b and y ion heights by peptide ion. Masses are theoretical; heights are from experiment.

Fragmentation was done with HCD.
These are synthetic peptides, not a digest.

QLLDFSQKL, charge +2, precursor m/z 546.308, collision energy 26
132.10 60 y1
242.15 34 b2
260.20 42 y2
355.23 12 b3
388.26 10 y3
425.74 17 y7²⁺
470.26 6 b4
475.29 47 y4
480.76 18 b8²⁺
622.36 56 y5
704.36 6 b6
737.38 100 y6
850.47 90 y7
960.51 11 b8
963.55 11 y8

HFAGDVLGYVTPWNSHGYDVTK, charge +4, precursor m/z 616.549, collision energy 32
147.11 14 y1
248.16 14 y2
285.13 13 b2
347.23 6 y3
370.69 5 b7²⁺
399.20 8 b8²⁺
435.21 11 y11³⁺
462.26 3 y4
468.89 2 y12³⁺
510.74 3 y9²⁺
528.22 33 b5
580.79 5 b11²⁺
603.78 16 y10²⁺
625.32 3 y5
627.29 90 b6
652.31 100 y11²⁺
682.34 9 y6
702.83 46 y12²⁺
703.34 43 y19³⁺
740.37 11 b7
752.36 10 y13²⁺
797.39 42 b8
819.40 8 y7
833.90 3 y14²⁺
862.41 12 y15²⁺
906.43 8 y8
960.46 16 b9
1020.47 12 y9
1206.55 6 y10
1303.61 21 y11
1404.65 4 y12

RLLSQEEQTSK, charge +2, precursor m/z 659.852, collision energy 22
147.11 56 y1
234.14 100 y2
270.19 15 b2
335.19 66 y3
383.28 20 b3
463.25 72 y4
492.76 21 b8²⁺
543.28 41 b9²⁺
592.29 66 y5
598.37 16 b5
727.41 60 b6
984.51 42 b8
1085.56 49 b9

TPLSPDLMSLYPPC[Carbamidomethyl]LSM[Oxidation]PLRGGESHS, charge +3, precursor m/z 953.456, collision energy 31
199.11 36 b2
243.11 17 y2
312.19 40 b3
330.14 11 y3
399.22 50 b4
470.24 4 y9²⁺
573.23 7 y6
587.27 4 y11²⁺
611.30 10 b6
724.39 11 b7
729.33 7 y7
772.35 14 y14²⁺
820.88 100 y15²⁺
855.43 8 b8
902.41 13 y16²⁺
939.46 30 y9
942.46 13 b9
1002.47 6 y18²⁺
1055.54 11 b10
1086.50 4 y10
1124.53 5 y20²⁺
1173.53 9 y11
1200.59 8 b22²⁺
1218.61 12 b11
1286.62 6 y12
1543.70 9 y14
1640.75 20 y15

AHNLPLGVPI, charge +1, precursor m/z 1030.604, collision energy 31
209.10 39 b2
229.15 17 y2
323.15 81 b3
436.23 86 b4
533.28 7 b5
595.38 19 y6
646.37 10 b6
703.39 35 b7
802.46 100 b8

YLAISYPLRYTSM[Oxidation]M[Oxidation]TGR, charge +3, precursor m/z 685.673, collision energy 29
175.12 2 y1
232.14 1 y2
277.15 58 b2
333.19 1 y3
348.19 35 b3
461.28 2 b4
548.31 1 b5
567.76 1 y9²⁺
624.30 1 y10²⁺
672.82 19 y11²⁺
754.36 18 y12²⁺
797.87 66 y13²⁺
854.41 31 y14²⁺
889.93 100 y15²⁺
946.47 9 y16²⁺

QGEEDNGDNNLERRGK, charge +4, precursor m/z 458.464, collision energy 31
186.09 7 b2
258.67 6 y4²⁺
315.13 7 b3
379.74 10 y6²⁺
386.87 4 y10³⁺
436.76 25 y7²⁺
444.17 15 b4
493.78 100 y8²⁺
551.29 34 y9²⁺
559.20 17 b5
579.80 93 y10²⁺
636.82 19 y11²⁺
758.86 5 y13²⁺

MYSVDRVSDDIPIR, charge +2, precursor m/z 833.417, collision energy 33
175.12 27 y1
288.20 4 y2
295.11 6 b2
382.14 4 b3
385.26 17 y3
498.34 100 y4
535.80 30 y9²⁺
584.75 1 b10²⁺
593.31 1 y10²⁺
596.24 1 b5
613.37 28 y5
642.85 1 y11²⁺
686.36 2 y12²⁺
728.39 1 y6
752.34 4 b6
767.90 2 y13²⁺
815.43 8 y7
851.41 1 b7
914.49 7 y8
938.44 1 b8
1053.47 27 b9
1168.49 78 b10
1281.58 11 b11
1491.71 4 b13

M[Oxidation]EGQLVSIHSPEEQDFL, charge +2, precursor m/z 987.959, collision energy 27
132.10 3 y1
277.09 80 b2
279.17 41 y2
334.11 34 b3
394.20 6 y3
462.17 96 b4
522.26 16 y4
575.25 66 b5
651.30 12 y5
651.30 12 y11²⁺
662.81 4 b12²⁺
674.32 53 b6
727.34 13 b13²⁺
761.35 8 b7
780.34 16 y6
791.36 15 b14²⁺
848.88 85 b15²⁺
849.92 3 y15²⁺
874.43 7 b8
877.39 46 y7
922.41 16 b16²⁺
964.43 21 y8
1011.49 20 b9
1098.52 25 b10
1101.48 41 y9
1214.57 15 y10
1301.60 100 y11
1324.62 18 b12
1400.67 49 y12
1453.66 22 b13
1513.75 28 y13
1581.72 9 b14
1641.81 4 y14
1696.75 10 b15
1698.83 16 y15

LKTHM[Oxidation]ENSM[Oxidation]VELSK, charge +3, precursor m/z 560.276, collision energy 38
147.11 85 y1
234.14 100 y2
242.19 18 b2
347.23 54 y3
435.71 10 b7²⁺
476.27 36 y4
552.74 14 b9²⁺
575.34 36 y5
602.28 12 b10²⁺
627.33 9 b5
809.41 13 y7